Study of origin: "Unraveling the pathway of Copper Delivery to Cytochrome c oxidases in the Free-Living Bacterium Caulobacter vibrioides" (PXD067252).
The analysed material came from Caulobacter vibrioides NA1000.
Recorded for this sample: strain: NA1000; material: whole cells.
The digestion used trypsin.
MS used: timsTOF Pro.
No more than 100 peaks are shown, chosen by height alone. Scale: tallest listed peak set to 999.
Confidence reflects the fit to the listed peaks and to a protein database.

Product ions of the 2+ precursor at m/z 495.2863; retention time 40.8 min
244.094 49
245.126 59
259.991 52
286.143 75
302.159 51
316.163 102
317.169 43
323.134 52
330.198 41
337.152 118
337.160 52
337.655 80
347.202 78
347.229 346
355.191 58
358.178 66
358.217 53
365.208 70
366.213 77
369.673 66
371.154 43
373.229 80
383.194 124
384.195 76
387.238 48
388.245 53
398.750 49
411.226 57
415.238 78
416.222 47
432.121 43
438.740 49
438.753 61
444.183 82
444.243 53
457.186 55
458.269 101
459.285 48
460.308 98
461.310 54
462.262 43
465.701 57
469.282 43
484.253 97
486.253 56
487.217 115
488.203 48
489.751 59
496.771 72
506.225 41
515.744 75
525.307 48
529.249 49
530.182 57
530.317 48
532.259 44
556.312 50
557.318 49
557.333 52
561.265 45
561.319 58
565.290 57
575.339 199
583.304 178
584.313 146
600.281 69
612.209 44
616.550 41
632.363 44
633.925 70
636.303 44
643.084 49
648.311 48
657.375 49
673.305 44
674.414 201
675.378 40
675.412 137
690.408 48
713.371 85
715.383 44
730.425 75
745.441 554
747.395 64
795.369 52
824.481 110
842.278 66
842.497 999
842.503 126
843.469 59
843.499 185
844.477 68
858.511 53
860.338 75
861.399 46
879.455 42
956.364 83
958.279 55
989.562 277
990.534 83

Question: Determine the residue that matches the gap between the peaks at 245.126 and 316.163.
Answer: Observed difference: 71.037. Matching residue: alanine (A). Residue mass: 71.037.

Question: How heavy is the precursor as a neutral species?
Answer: Applying (m/z − 1.00728) × 2 yields 988.558 Da.

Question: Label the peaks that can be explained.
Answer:
* 245.126 = b2+
* 316.163 = b3+
* 317.169 = b3+ iso1
* 330.198 = y3-NH3+
* 347.229 = y3+
* 373.229 = y7++
* 383.194 = internal-PAVD
* 387.238 = a4+
* 415.238 = b4+
* 444.243 = internal-DLSK
* 460.308 = y4+
* 461.310 = y4+ iso1
* 557.333 = y5-H2O+
* 575.339 = y5+
* 583.304 = internal-PAVDLS
* 657.375 = y6-NH3+
* 674.414 = y6+
* 675.412 = y6+ iso1
* 745.441 = y7+
* 824.481 = y8-H2O+
* 842.497 = y8+
* 843.499 = y8+ iso1
* 989.562 = precursor+

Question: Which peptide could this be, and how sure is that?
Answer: FPAVDLSKL [confident]

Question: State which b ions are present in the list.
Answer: b2, b3 and b4.

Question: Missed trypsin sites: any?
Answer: 1 in total, after K8.

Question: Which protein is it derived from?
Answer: Zn-dependent hydrolase, glyoxalase II family (CCNA_00483, A0A0H3C6Y7), residues 273 to 281.